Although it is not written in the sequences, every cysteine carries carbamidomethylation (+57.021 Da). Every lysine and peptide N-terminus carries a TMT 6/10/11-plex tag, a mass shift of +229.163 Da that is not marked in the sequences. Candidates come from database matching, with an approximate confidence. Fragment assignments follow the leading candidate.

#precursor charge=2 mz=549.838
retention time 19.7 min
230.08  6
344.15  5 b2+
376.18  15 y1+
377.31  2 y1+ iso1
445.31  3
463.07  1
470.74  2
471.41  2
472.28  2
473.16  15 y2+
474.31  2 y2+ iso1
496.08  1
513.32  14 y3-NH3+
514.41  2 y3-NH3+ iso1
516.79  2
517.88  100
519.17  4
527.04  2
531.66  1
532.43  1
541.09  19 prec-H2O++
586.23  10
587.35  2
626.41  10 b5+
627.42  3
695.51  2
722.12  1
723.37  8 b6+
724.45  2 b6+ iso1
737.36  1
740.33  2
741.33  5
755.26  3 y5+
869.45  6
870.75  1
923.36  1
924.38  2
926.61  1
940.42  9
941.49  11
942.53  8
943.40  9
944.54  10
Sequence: GGQPGPK
Match confidence: 85%
Competing matches: other 15%
Mods: only the fixed ones | Intensity explained: 32% | Bonds covered: 3 of 6 | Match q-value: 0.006 | Protein match: Retinitis pigmentosa 1-like 1 protein (RP1L1, Q8IWN7) | Organism: Homo sapiens | Observed mass: 1097.661 Da

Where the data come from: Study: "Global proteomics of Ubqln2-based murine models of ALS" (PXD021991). Species in the dataset: Homo sapiens and Mus musculus. The proteins underwent trypsin digestion. Fragment ions were generated by CID. Low-resolution MS/MS; allow 0.5 m/z on fragment masses.